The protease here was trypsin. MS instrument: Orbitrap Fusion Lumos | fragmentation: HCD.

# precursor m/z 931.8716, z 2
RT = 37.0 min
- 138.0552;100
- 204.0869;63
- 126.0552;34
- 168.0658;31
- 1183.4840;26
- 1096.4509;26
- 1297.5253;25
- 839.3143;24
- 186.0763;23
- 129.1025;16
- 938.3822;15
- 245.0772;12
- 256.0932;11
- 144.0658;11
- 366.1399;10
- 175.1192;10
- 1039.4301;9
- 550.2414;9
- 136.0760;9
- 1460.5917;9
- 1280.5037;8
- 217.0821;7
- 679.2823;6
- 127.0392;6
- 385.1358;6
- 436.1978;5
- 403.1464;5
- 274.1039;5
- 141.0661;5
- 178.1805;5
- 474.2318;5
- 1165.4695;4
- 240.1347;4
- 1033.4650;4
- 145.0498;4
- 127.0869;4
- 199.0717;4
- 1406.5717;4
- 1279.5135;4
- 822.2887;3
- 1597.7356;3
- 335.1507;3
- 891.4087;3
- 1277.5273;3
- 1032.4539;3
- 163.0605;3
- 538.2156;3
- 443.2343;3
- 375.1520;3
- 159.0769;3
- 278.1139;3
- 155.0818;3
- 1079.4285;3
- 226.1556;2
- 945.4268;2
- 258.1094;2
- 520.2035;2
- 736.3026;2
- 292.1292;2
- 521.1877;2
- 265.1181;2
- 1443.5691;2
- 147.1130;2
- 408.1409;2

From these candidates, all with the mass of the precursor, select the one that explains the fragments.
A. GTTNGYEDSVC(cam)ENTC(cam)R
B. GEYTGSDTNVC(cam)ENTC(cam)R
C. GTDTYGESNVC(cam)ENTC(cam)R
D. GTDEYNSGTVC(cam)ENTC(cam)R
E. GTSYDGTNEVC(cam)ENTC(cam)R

Best fit: D
Count the b and y ions that match: 8 for A, 7 for B, 11 for C, 15 for D and 8 for E.

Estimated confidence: secure
Peaks accounted for: 175.1192 y1, 335.1507 y2, 436.1978 y3, 550.2414 y4, 679.2823 y5, 839.3143 y6, 938.3822 y7, 1039.4301 y8, 1096.4509 y9, 1183.4840 y10, 1297.5253 y11, 1460.5917 y12, 159.0769 b2, 274.1039 b3, 403.1464 b4, 822.2887 y6-NH3, 1079.4285 y9-NH3, 1165.4695 y10-H2O, 1279.5135 y11-H2O, 1280.5037 y11-NH3, 1443.5691 y12-NH3, 141.0661 b2-H2O, 256.0932 b3-H2O, 385.1358 b4-H2O, 375.1520 a4, 408.1409 internal DEY, 136.0760 imm. Y